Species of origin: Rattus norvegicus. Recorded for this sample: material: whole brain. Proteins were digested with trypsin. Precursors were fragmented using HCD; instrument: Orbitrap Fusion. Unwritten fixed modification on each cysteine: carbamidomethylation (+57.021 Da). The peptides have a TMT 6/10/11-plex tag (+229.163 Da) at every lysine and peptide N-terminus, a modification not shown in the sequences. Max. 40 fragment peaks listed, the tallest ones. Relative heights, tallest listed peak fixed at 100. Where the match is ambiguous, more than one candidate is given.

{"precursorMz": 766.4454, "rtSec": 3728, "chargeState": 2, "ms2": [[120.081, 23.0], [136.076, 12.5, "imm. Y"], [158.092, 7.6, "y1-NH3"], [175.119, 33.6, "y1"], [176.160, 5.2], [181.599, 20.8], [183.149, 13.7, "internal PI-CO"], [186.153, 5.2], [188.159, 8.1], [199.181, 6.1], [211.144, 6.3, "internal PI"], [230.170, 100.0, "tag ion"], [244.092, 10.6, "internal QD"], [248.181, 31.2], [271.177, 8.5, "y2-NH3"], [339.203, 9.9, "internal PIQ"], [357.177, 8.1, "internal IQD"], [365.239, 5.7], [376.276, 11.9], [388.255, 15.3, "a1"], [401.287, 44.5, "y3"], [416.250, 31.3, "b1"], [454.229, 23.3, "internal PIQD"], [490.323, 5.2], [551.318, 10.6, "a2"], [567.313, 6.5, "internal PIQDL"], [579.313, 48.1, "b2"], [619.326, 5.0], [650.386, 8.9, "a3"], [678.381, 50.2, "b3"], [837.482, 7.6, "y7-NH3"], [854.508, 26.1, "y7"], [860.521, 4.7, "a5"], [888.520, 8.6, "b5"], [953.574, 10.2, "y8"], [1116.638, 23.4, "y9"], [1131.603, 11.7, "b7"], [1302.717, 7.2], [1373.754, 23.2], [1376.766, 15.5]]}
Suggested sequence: WYVPIQDLLR
Confidence: very strong, 99%
Mods: only the fixed ones | Calculated mass: 1530.8761 Da | Precursor error: +0.1 ppm | Matched intensity: 76% | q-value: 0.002 | Protein match: Phosphatidylinositol-glycan-specific phospholipase D (Gpld1, Q8R2H5) | Protein positions: 182-191 | Protein's organism: Rattus norvegicus | Observed mass: 1530.876 Da | Order taken from the database: P4-I5, Q6-D7